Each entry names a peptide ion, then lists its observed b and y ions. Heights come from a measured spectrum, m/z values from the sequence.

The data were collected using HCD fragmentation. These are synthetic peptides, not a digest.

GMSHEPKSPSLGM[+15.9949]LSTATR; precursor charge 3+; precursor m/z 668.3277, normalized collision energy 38
[175.119, 0.28] y1
[189.069, 0.08] b2
[207.084, 0.03] b4^2
[276.101, 0.02] b3
[276.167, 0.04] y2
[347.204, 0.10] y3
[413.160, 0.29] b4
[448.251, 0.24] y4
[519.737, 0.03] b10^2
[535.283, 1.00] y5
[542.203, 0.91] b5
[575.300, 0.08] y11^2
[648.367, 0.70] y6
[767.350, 0.05] b7
[795.403, 0.12] y7
[852.424, 0.30] y8
[854.383, 0.14] b8
[965.508, 0.11] y9
[1038.467, 0.04] b10
[1052.541, 0.04] y10
[1149.593, 0.12] y11
[1236.625, 0.03] y12

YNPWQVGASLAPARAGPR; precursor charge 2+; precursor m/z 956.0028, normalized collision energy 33
[175.119, 0.11] y1
[278.114, 0.20] b2
[400.230, 0.07] y4
[724.421, 0.09] y7
[768.923, 0.09] y15^2
[795.458, 0.07] y8
[817.450, 1.00] y16^2
[874.471, 0.17] y17^2
[1123.633, 0.14] y12
[1222.702, 0.17] y13
[1350.760, 0.13] y14

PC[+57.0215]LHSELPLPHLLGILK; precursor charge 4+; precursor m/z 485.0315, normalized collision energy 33
[147.113, 0.57] y1
[254.620, 0.40] b4^2
[258.091, 0.18] b2
[260.197, 0.34] y2
[298.136, 0.22] b5^2
[362.658, 0.62] b6^2
[371.175, 0.15] b3
[397.268, 0.25] y7^2
[419.200, 0.75] b7^2
[427.885, 0.39] b11^3
[430.302, 0.22] y4
[445.795, 1.00] y8^2
[465.580, 0.12] b12^3
[467.726, 0.59] b8^2
[502.337, 0.05] y9^2
[508.234, 0.18] b4
[522.282, 0.21] b14^3
[522.984, 0.13] y14^3
[524.268, 0.38] b9^2
[543.386, 0.43] y5
[550.863, 0.34] y10^2
[572.795, 0.06] b10^2
[607.405, 0.13] y11^2
[614.022, 0.18] y16^3
[641.324, 0.36] b11^2
[656.471, 0.45] y6
[697.866, 0.14] b12^2
[715.443, 0.06] y13^2
[724.308, 0.26] b6
[754.408, 0.08] b13^2
[782.919, 0.44] b14^2
[793.529, 0.20] y7
[837.392, 0.36] b7
[890.582, 0.66] y8
[1047.529, 0.25] b9
[1100.719, 0.08] y10

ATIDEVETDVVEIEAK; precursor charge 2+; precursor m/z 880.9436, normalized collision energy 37
[147.113, 0.38] y1
[173.092, 0.82] b2
[218.150, 0.88] y2
[286.176, 0.06] b3
[347.193, 0.55] y3
[401.203, 0.37] b4
[460.277, 1.00] y4
[530.246, 0.20] b5
[589.319, 0.81] y5
[629.314, 0.07] b6
[688.388, 0.60] y6
[758.357, 0.06] b7
[787.456, 0.25] y7
[902.483, 0.30] y8
[1003.531, 0.51] y9
[1132.573, 0.55] y10
[1231.642, 0.29] y11
[1360.684, 0.07] y12
[1475.711, 0.18] y13

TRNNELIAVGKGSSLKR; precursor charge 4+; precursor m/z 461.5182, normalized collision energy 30
[175.119, 0.07] y1
[208.653, 0.01] y3^2
[243.625, 0.02] b4^2
[252.169, 0.01] y4^2
[258.156, 0.02] b2
[278.171, 0.01] y8^3
[303.214, 0.02] y2
[308.146, 0.21] b5^2
[311.194, 0.03] y9^3
[324.195, 0.01] y6^2
[334.873, 0.06] y10^3
[364.688, 0.06] b6^2
[372.199, 0.02] b3
[372.568, 0.06] y11^3
[388.243, 0.08] y7^2
[410.263, 0.01] y12^3
[416.298, 0.01] y3
[416.754, 0.40] y8^2
[421.230, 0.01] b7^2
[456.749, 0.01] b8^2
[466.288, 0.41] y9^2
[486.242, 0.13] b4
[501.806, 1.00] y10^2
[503.330, 0.03] y4
[558.348, 0.54] y11^2
[590.362, 0.04] y5
[614.890, 0.09] y12^2
[615.284, 0.51] b5
[647.383, 0.24] y6
[679.412, 0.01] y13^2
[728.369, 0.34] b6
[775.478, 0.02] y7
[832.500, 0.13] y8
[841.453, 0.03] b7
[912.490, 0.02] b8
[931.568, 0.02] y9
[1002.605, 0.01] y10

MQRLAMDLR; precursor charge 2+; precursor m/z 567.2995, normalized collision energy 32
[175.119, 0.12] y1
[260.106, 0.03] b2
[288.203, 1.00] y2
[416.207, 0.02] b3
[529.292, 0.01] b4
[600.329, 0.02] b5
[605.308, 0.04] y5
[718.392, 0.05] y6
[731.369, 0.01] b6
[846.396, 0.80] b7
[959.480, 0.02] b8

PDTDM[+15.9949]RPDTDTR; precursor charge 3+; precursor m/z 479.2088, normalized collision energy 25
[175.119, 0.02] y1
[213.087, 0.24] b2
[276.167, 1.00] y2
[314.135, 0.04] b3
[352.664, 0.01] y6^2
[366.653, 0.03] b6^2
[391.194, 0.01] y3
[429.162, 0.31] b4
[430.715, 0.01] y7^2
[472.693, 0.09] b8^2
[492.241, 0.07] y4
[504.232, 0.64] y8^2
[523.216, 0.01] b9^2
[561.746, 0.10] y9^2
[576.197, 0.01] b5
[580.730, 0.91] b10^2
[607.268, 0.01] y5
[612.270, 0.63] y10^2
[631.254, 0.01] b11^2
[669.783, 0.84] y11^2
[704.321, 0.04] y6
[732.298, 0.08] b6

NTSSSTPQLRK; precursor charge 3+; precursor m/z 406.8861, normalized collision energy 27
[147.113, 0.13] y1
[216.098, 0.14] b2
[321.208, 0.57] y5^2
[371.732, 0.18] y6^2
[415.248, 0.16] y7^2
[416.298, 0.14] y3
[458.764, 0.48] y8^2
[502.280, 0.67] y9^2
[544.357, 0.10] y4
[552.804, 0.28] y10^2
[641.409, 1.00] y5
[742.457, 0.17] y6
[829.489, 0.07] y7

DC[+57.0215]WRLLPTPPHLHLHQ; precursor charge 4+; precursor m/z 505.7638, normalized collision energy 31
[147.076, 0.12] y1
[267.643, 0.01] y4^2
[276.065, 0.08] b2
[284.135, 0.13] y2
[309.626, 0.19] b4^2
[324.185, 0.01] y5^2
[366.168, 0.09] b5^2
[392.714, 0.13] y6^2
[392.881, 0.06] y10^3
[397.219, 0.04] y3
[422.710, 0.03] b6^2
[441.241, 0.15] y7^2
[489.767, 1.00] y8^2
[520.304, 0.01] y13^3
[534.278, 0.06] y4
[540.291, 0.07] y9^2
[582.330, 0.07] y14^3
[588.817, 0.10] y10^2
[618.245, 0.36] b4
[645.359, 0.01] y11^2
[647.362, 0.05] y5
[731.329, 0.47] b5
[784.421, 0.07] y6
[844.413, 0.15] b6
[881.474, 0.17] y7
[978.527, 0.14] y8

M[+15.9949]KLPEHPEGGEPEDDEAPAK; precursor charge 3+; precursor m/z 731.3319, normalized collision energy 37
[147.113, 0.26] y1
[195.114, 0.05] b3^2
[218.150, 0.17] y2
[276.138, 0.37] b2
[315.203, 1.00] y3
[376.692, 0.03] b6^2
[386.240, 0.30] y4
[389.222, 0.32] b3
[486.219, 0.09] y9^2
[515.282, 0.13] y5
[611.282, 0.09] b11^2
[615.317, 0.08] b5
[630.309, 0.11] y6
[720.810, 0.10] y14^2
[745.336, 0.13] y7
[752.376, 0.13] b6
[789.339, 0.06] y15^2
[839.357, 0.03] b15^2
[874.379, 0.07] y8
[902.387, 0.13] y17^2
[903.878, 0.03] b16^2
[958.929, 0.08] y18^2
[971.432, 0.40] y9
[1100.474, 0.02] y10
[1214.517, 0.16] y12
[1221.557, 0.06] b11
[1343.560, 0.07] y13
[1440.613, 0.20] y14

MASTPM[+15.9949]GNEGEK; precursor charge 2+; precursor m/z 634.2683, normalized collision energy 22
[147.113, 0.03] y1
[203.085, 0.27] b2
[276.155, 0.01] y2
[290.117, 0.10] b3
[333.177, 0.04] y3
[391.165, 0.23] b4
[439.190, 0.35] y8^2
[462.219, 0.02] y4
[489.713, 0.11] y9^2
[533.229, 0.26] y10^2
[568.748, 0.10] y11^2
[576.262, 0.01] y5
[633.284, 0.07] y6
[635.253, 0.04] b6
[780.319, 0.03] y7
[806.317, 0.01] b8
[877.372, 1.00] y8
[935.360, 0.02] b9
[978.420, 0.13] y9
[1065.452, 0.29] y10
[1121.424, 0.03] b11
[1136.489, 0.05] y11

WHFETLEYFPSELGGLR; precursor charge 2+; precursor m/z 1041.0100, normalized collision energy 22
[175.119, 0.11] y1
[324.146, 0.97] b2
[402.246, 0.12] y4
[471.214, 0.29] b3
[515.330, 0.16] y5
[600.257, 0.18] b4
[701.304, 0.17] b5
[731.405, 0.07] y7
[814.388, 0.28] b6
[828.457, 1.00] y8
[943.431, 0.48] b7
[947.970, 0.27] y16^2
[975.526, 0.71] y9
[1106.494, 0.54] b8
[1138.589, 0.52] y10
[1253.563, 0.62] b9
[1267.632, 0.36] y11
[1380.716, 0.20] y12
[1481.763, 0.20] y13
[1566.690, 0.06] b12
[1610.806, 0.14] y14
[1757.875, 0.58] y15
[1906.901, 0.06] b16

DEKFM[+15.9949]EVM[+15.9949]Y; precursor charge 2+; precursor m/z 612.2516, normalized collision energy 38
[182.081, 1.00] y1
[245.077, 0.30] b2
[329.117, 0.84] y2
[334.141, 0.16] b5^2
[373.172, 0.21] b3
[398.663, 0.10] b6^2
[520.240, 0.46] b4
[667.276, 0.46] b5
[796.318, 0.88] b6
[895.387, 0.17] b7

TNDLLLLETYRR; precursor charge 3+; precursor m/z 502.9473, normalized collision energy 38
[175.119, 1.00] y1
[216.098, 0.41] b2
[247.645, 0.01] y3^2
[298.169, 0.20] y4^2
[331.125, 0.36] b3
[331.220, 0.04] y2
[362.690, 0.06] y5^2
[419.233, 0.30] y6^2
[444.209, 0.02] b4
[475.775, 0.56] y7^2
[494.283, 0.05] y3
[532.317, 0.58] y8^2
[588.859, 0.19] y9^2
[595.331, 0.17] y4
[646.372, 0.16] y10^2
[703.394, 0.03] y11^2
[724.374, 0.14] y5
[837.458, 0.15] y6
[950.542, 0.06] y7